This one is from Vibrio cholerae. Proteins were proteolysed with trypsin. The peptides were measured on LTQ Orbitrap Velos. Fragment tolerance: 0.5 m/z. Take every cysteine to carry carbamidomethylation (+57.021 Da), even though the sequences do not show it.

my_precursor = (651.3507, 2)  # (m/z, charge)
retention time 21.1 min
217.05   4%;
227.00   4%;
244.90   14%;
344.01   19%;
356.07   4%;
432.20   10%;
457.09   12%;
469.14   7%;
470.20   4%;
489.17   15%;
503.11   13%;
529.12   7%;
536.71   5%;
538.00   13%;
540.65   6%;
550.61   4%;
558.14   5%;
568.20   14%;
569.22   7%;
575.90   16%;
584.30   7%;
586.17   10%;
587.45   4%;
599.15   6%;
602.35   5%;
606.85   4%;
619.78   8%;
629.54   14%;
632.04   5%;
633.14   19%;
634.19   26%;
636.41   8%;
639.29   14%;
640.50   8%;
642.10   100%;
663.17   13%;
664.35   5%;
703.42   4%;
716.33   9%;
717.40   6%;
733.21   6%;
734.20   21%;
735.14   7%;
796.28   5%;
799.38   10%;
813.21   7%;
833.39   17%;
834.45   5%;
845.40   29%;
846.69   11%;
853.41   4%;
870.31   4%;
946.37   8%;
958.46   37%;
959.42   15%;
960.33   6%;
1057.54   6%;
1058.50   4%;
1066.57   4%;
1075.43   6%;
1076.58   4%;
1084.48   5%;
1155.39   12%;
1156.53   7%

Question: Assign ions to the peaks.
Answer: y4 432.20, y5 +G 489.17, y6 +L 602.35, y7 +N 716.33, y8 +E 845.40, y9 +I 958.46, y10 +V 1057.54, b2 +DE 244.90, b3 +V 344.01, b4 +I 457.09, b5 +E 586.17, b7 +NL 813.21, b8 +G 870.31, b10 +TI 1084.48, b11 +A 1155.39, y6-H2O 584.30, b2-H2O 227.00, b5-H2O 568.20, b7-NH3 796.28, b8-NH3 853.41, b10-H2O 1066.57, a2 217.05, a5 558.14, prec-H2O++ 642.10, y9 13C 959.42, y10 13C 1058.50, b11 13C 1156.53

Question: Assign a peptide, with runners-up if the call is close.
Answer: DEVIENLGTIAK
Chance of being right: 99%
Lower-ranked matches: n/a

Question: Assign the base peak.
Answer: Assignment for m/z 642.10: prec-H2O++, i.e. the whole peptide after loss of water.

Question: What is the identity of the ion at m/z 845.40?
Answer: m/z 845.40 is due to y8, that is, the last 8 residues (ENLGTIAK), charge 1+.

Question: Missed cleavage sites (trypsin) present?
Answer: None.

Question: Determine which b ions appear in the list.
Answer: b2, b3, b4, b5, b7, b8, b10 and b11.